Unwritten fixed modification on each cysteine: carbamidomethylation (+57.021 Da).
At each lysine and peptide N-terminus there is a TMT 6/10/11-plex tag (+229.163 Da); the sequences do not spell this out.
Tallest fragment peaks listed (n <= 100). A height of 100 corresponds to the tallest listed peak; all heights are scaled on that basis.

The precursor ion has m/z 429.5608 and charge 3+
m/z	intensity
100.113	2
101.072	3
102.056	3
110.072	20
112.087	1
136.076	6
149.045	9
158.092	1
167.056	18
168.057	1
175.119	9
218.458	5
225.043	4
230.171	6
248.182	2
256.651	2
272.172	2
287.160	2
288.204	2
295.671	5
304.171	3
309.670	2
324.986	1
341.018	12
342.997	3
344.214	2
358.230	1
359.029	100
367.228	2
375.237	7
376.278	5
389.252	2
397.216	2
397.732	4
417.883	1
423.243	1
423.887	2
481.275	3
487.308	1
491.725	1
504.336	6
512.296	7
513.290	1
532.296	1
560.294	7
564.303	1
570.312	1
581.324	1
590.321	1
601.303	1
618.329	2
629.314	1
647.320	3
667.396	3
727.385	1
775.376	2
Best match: NSESQHSLR
Estimated confidence: very high, 99%
Molecular formula: C49[13C]4H88N17[15N]O19; Calculated mass: 1285.6578 Da; Precursor error: +2.2 ppm; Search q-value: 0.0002; Observed mass: 1285.661 Da
Annotated peaks: imm. Q 101.072, imm. E 102.056, imm. H 110.072, imm. R-NH3 112.087, y1-NH3 158.092, y1 175.119, cleaved tag 230.171, y4++ 256.651, y2 288.204, b1 344.214, y3 375.237, precursor-NH3+++ 423.887, b7-NH3++ 491.725, y4 512.296, a3 532.296, b3 560.294, b4-H2O 629.314, b4 647.320, y6 727.385, b5 775.376

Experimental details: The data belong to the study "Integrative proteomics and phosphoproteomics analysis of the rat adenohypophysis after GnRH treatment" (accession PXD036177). Sample from Rattus norvegicus. Sample details: material: adenohypophysis; multiplexed conditions: negative control and GnRH (gonadorelin) treated. The digest was prepared with trypsin. Instrument: Q Exactive HF, HCD.